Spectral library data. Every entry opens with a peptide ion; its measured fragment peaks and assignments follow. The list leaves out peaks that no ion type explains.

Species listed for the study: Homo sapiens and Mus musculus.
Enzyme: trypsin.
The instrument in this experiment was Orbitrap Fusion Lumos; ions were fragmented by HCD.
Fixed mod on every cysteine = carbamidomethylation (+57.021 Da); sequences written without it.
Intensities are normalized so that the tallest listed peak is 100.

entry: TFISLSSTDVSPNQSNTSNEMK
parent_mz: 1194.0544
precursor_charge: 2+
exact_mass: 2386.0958
mz_array: [201.12, 221.13, 249.12, 278.15, 284.16, 362.21, 431.23, 449.24, 521.24, 544.31, 562.32, 608.27, 631.35, 649.36, 709.32, 823.36, 910.39, 952.46, 1038.45, 1152.50, 1232.53, 1249.55, 1318.57, 1319.55, 1336.58, 1435.65, 1550.67, 1651.72, 1652.72, 1738.75, 1739.75, 1807.77, 1825.78]
intensity_array: [10.1, 33.5, 42.4, 8.6, 7.5, 11.4, 43.7, 21.8, 8.1, 17.4, 6.0, 16.1, 7.2, 9.0, 15.6, 16.3, 27.2, 9.4, 8.5, 8.7, 14.5, 97.3, 6.8, 14.4, 100.0, 23.3, 22.0, 14.6, 19.8, 16.9, 21.0, 5.6, 28.4]
annotation: ["internal IS", "a2", "b2", "y2", "internal VSP", "b3", "b4-18", "b4", "y4", "b5-18", "b5", "y5", "b6-18", "b6", "y6", "y7", "y8", "b9", "y9", "y10", "y11-17", "y11", "y12-18", "y12-17", "y12", "y13", "y14", "y15", "y15 M+1", "y16", "y16 M+1", "y17-18", "y17"]
Probability correct: 0.99

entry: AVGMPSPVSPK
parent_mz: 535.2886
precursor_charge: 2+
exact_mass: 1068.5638
mz_array: [143.12, 147.11, 171.11, 228.13, 244.17, 284.16, 331.18, 331.20, 356.21, 359.18, 450.23, 468.25, 527.32, 614.35, 693.40, 711.40, 842.44, 899.46]
intensity_array: [26.0, 5.1, 13.0, 47.6, 4.2, 2.1, 4.4, 5.0, 7.2, 2.8, 2.8, 5.7, 13.0, 3.6, 3.4, 100.0, 3.1, 52.2]
annotation: ["a2", "y1", "b2", "b3", "y2", "internal SPV", "a4", "y3", "y7^2", "b4", "y9^2", "internal PSPVS", "y5", "y6", "y7-18", "y7", "y8", "y9"]
Probability correct: 0.99

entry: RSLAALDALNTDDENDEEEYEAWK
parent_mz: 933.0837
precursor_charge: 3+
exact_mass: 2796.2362
mz_array: [147.11, 159.09, 216.10, 245.08, 333.19, 364.21, 399.73, 404.23, 428.26, 499.30, 533.27, 584.39, 612.38, 696.34, 727.41, 798.45, 825.38, 883.54, 911.53, 954.42, 1025.57, 1065.45, 1083.46, 1126.62, 1198.49, 1241.65, 1295.51, 1312.53, 1356.67, 1423.57, 1441.57, 1485.72, 1556.60, 1671.63]
intensity_array: [14.7, 7.4, 10.5, 6.2, 30.5, 7.0, 7.8, 34.0, 12.4, 30.5, 27.4, 7.0, 28.9, 25.6, 100.0, 92.3, 19.5, 25.3, 85.4, 23.4, 41.3, 7.0, 18.6, 7.4, 20.6, 12.7, 5.9, 21.3, 11.0, 6.3, 9.9, 7.6, 11.2, 11.4]
annotation: ["y1", "immonium W", "internal NT", "internal DE", "y2", "b7^2", "b8^2", "y3", "b4", "b5", "y4", "a6", "b6", "y5", "b7", "b8", "y6", "a9", "b9", "y7", "b10", "y8-18", "y8", "b11", "y9", "b12", "y10-17", "y10", "b13", "y11-18", "y11", "b14", "y12", "y13"]
Probability correct: 0.99